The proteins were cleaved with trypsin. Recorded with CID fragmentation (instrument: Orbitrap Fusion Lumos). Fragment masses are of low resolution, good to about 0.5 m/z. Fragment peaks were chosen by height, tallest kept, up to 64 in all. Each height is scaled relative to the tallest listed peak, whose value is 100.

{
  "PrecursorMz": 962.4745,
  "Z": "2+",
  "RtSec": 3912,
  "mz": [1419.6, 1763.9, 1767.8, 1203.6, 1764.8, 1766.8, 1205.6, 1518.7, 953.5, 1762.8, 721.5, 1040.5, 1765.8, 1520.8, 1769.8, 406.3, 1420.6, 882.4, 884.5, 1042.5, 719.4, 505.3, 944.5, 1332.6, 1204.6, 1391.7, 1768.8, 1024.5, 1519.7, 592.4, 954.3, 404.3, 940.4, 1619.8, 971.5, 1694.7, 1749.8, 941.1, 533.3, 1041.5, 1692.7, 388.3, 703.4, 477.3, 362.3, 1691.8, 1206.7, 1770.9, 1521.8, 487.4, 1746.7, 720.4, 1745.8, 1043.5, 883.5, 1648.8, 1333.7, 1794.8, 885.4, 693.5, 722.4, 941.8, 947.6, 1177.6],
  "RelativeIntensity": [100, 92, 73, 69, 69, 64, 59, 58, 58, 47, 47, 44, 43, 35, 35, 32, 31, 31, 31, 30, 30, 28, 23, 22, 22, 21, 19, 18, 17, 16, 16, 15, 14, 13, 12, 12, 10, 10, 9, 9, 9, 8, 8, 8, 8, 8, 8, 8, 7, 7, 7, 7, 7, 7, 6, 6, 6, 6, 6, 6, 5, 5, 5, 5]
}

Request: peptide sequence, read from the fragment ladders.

With m/z 962.4745 and charge 2+, the precursor has a neutral mass of 1922.934 Da.

y series | from C-terminus | start H2O + H+ (19.018):
y? 404.3: +385.3 = an unread stretch
y? 533.3: +129.0 = E
y? 719.4: +186.1 = W
y? 882.4: +163.0 = Y
y? 1040.5: +158.1 = possibly A + S, or G + T (order not shown)
y? 1203.6: +163.1 = Y
y? 1332.6: +129.0 = E
y? 1419.6: +87.0 = S
y? 1518.7: +99.1 = V
Gap from the last y ion to MH+: 405.2 = T with the terminal +304.21

Here is the b series, read from the N-terminus and starting from a proton (1.007):
b1 406.3: +405.3 = T with the terminal +304.21
b2 505.3: +99.0 = V
b3 592.4: +87.1 = S
b4 721.5: +129.1 = E
b5 884.5: +163.0 = Y
b6 971.5: +87.0 = S
b7 1042.5: +71.0 = A
b8 1205.6: +163.1 = Y
b9 1391.7: +186.1 = W
b10 1520.8: +129.1 = E
b11 1648.8: +128.0 = Q
b12 1749.8: +101.0 = T
Step from the last b ion to MH+ less water: 156.1 = R

The match is the peptide [TMTpro]-TVSEYSAYWEQTR. Its calculated mass is 1922.933 Da.

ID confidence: high
Fragment matches: {"y3+": 404.3, "y4+": 533.3, "y5+": 719.4, "y6+": 882.4, "y8+": 1040.5, "y9+": 1203.6, "y10+": 1332.6, "y11+": 1419.6, "y12+": 1518.7, "b1+": 406.3, "b2+": 505.3, "b3+": 592.4, "b4+": 721.5, "b5+": 884.5, "b6+": 971.5, "b7+": 1042.5, "b8+": 1205.6, "b9+": 1391.7, "b10+": 1520.8, "b11+": 1648.8, "b12+": 1749.8, "b2-H2O+": 487.4, "b4-H2O+": 703.4, "b7-H2O+": 1024.5, "a4+": 693.5, "a8+": 1177.6, "y5+ M+1": 720.4, "b4+ M+1": 722.4, "y6+ M+1": 883.5, "b5+ M+1": 885.4, "y8+ M+1": 1041.5, "b7+ M+1": 1043.5, "y9+ M+1": 1204.6, "b8+ M+1": 1206.7, "y10+ M+1": 1333.7, "y11+ M+1": 1420.6, "y12+ M+1": 1519.7, "b10+ M+1": 1521.8}